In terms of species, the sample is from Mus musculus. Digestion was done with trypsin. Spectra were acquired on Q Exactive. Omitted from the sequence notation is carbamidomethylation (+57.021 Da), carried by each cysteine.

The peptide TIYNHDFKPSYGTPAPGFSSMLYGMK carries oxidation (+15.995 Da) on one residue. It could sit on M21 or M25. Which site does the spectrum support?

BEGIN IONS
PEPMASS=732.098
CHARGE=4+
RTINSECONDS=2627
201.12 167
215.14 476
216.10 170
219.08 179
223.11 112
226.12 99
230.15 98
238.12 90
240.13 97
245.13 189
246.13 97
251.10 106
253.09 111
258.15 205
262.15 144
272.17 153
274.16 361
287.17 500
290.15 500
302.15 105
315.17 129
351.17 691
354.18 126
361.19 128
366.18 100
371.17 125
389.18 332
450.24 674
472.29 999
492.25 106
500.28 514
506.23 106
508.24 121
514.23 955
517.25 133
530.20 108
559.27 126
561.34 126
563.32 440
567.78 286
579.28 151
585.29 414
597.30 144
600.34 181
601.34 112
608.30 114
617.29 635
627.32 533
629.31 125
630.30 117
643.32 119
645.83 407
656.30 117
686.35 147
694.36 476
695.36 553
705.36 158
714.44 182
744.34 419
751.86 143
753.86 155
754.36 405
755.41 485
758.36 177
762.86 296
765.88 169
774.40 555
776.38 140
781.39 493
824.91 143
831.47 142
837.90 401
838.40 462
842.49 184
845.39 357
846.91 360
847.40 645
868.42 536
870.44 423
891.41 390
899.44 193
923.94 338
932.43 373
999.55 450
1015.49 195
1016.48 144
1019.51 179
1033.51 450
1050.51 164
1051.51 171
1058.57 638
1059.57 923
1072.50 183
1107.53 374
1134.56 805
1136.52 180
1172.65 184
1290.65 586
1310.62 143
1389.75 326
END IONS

M25 is the modified position, so the peptide reads TIYNHDFKPSYGTPAPGFSSMLYGM(+15.99)K. The evidence from y3 at 351.17, y4 at 514.23 and y5 at 627.32 fits M25 and not M21.

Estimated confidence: 99%
Marked peaks: y3 +GM(+15.99)K at 351.17, y4 +Y at 514.23, y5 +L at 627.32, y6 +M at 758.36, y7 +S at 845.39, y8 +S at 932.43, y10 +GF at 1136.52, y11++ +P at 617.29, y14++ +TPA at 751.86, b2 +TI at 215.14, b4 +YN at 492.25, b5 +H at 629.31, b6 +D at 744.34, b7 +F at 891.41, b8 +K at 1019.51, b13++ at 762.86, b15++ +PA at 846.91, b16+++ +P at 597.30, b17++ +G at 923.94, y2-CH4SO at 230.15, y3-CH4SO at 287.17, y4-CH4SO at 450.24, y5-CH4SO at 563.32, y6-CH4SO at 694.36, y6-NH3++ at 371.17, y7-CH4SO at 781.39, y8-CH4SO at 868.42, y11-CH4SO++ at 585.29, b13-H2O++ at 753.86, b13-NH3++ at 754.36, b15-H2O++ at 837.90, b15-NH3++ at 838.40, internal APG at 226.12, internal PGF at 302.15, internal PGFS at 389.18, internal PSYGT at 506.23, internal YNHD at 530.20, b15++ iso1 at 847.40